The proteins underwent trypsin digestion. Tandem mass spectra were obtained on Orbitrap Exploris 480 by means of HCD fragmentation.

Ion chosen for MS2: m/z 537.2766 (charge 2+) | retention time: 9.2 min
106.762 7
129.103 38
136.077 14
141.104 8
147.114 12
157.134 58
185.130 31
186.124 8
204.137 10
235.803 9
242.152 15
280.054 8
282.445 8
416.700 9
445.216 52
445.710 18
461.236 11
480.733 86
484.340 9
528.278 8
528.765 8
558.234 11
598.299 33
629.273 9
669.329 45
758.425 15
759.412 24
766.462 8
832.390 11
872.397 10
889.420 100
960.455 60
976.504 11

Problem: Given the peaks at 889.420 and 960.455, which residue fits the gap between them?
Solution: Taking the difference yields 71.035, in agreement with alanine (A), residue mass 71.037.

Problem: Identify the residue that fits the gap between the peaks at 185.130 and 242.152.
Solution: Observed difference: 57.022. Matching residue: glycine (G). Residue mass: 57.021.

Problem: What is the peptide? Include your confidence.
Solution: IAGYAHEQGK [very strong]

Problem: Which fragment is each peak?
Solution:
y1 147.114
y2 204.137
y4 461.236
y5 598.299
y6 669.329
y7 832.390
y7++ 416.700
y8 889.420
y8++ 445.216
y9 960.455
y9++ 480.733
b2 185.130
b3 242.152
y1-H2O 129.103
y2-H2O 186.124
y8-NH3 872.397
a2 157.134
p-H2O++ 528.278
p-NH3++ 528.765
Imm-Y 136.077

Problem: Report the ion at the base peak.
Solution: The peak at m/z 889.420 is y8: the last 8 residues (GYAHEQGK), charge 1+.

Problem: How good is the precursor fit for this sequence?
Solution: Calc. m/z 537.2724, error +7.9 ppm.

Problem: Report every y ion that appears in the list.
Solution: y1, y2, y4, y5, y6, y7, y8 and y9.

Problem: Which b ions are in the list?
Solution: b2 and b3.